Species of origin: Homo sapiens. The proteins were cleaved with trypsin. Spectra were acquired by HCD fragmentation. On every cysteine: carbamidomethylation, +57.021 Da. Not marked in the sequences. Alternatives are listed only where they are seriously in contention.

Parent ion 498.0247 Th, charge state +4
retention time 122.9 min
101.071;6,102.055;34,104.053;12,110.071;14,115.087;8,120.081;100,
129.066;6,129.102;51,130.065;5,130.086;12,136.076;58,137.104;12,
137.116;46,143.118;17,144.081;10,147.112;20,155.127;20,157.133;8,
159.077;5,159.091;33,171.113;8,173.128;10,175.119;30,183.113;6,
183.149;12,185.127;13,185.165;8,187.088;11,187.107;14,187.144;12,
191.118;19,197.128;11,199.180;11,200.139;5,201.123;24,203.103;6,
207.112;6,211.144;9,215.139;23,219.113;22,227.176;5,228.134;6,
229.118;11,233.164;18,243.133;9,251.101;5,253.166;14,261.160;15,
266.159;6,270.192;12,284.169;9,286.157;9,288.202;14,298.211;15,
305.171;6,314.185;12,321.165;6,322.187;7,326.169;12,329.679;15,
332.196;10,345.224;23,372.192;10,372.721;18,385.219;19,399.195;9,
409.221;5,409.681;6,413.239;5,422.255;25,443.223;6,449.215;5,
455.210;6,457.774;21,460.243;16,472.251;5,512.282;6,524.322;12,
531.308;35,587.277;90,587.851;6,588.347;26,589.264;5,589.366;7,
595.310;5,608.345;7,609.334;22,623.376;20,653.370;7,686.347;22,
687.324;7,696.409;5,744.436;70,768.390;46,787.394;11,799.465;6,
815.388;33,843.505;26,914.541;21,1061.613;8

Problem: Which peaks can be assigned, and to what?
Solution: y1 at 175.119, y3 at 345.224, y5 at 588.347, y7 at 744.436, y7^2+ at 372.721, y8 at 843.505, y8^2+ at 422.255, y9 at 914.541, y9^2+ at 457.774, y10 at 1061.613, y10^2+ at 531.308, y11^2+ at 587.851, b2 at 270.192, b3 at 385.219, b4 at 472.251, b5 at 587.277, b6 at 686.347, b7 at 815.388, y4-NH3 at 443.223, b2-NH3 at 253.166, b7-H2O^2+ at 399.195, a7 at 787.394, internal-AVG at 228.134, internal-IFA at 332.196, imm(E) at 102.055, imm(F) at 120.081

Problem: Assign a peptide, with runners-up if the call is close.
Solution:
  LRN[+0.9840]SDVEIFAVGVKDAVR	almost certain

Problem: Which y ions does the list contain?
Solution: y1, y3, y5, y7, y8, y9, y10 and y11.

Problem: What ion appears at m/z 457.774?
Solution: The peak at m/z 457.774 is assigned to y9^2+, which represents the last 9 residues (AVGVKDAVR), charge 2+.